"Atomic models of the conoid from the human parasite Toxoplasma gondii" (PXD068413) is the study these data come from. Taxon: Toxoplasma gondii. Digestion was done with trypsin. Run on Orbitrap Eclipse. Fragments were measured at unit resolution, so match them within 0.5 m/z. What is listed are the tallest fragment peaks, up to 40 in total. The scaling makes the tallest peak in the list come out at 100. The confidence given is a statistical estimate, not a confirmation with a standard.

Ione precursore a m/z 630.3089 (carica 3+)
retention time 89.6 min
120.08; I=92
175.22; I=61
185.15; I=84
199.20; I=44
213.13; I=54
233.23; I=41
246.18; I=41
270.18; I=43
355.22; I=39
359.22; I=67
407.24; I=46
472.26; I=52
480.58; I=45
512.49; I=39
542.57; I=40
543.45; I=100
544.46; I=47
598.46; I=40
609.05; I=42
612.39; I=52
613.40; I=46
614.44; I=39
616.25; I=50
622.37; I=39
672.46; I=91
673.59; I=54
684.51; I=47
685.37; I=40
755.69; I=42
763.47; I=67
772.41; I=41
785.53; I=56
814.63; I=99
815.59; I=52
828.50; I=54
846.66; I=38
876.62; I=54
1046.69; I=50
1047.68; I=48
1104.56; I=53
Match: SGAGEDVTEEELEAILAR 99%
Modifications: none
Calculated monoisotopic mass: 1887.9062 Da
Mass error: -0.7 ppm
Share of listed intensity explained: 29%
Backbone bonds with an ion: 8 of 17
From protein: SWI2/SNF2 ISWI-like SANT (SANT, S8GK42)
Protein positions: 819-836
Neutral mass: 1887.905 Da
Stretches of unproven order: S1-V7, T8-E11
Ion assignments:
| m/z | ion |
|---|---|
| 175.22 | y1 |
| 246.18 | y2 |
| 359.22 | y3 |
| 472.26 | y4 |
| 543.45 | y5 |
| 672.46 | y6 |
| 785.53 | y7 |
| 616.25 | b7 |
| 1104.56 | b11 |
| 544.46 | y5 13C |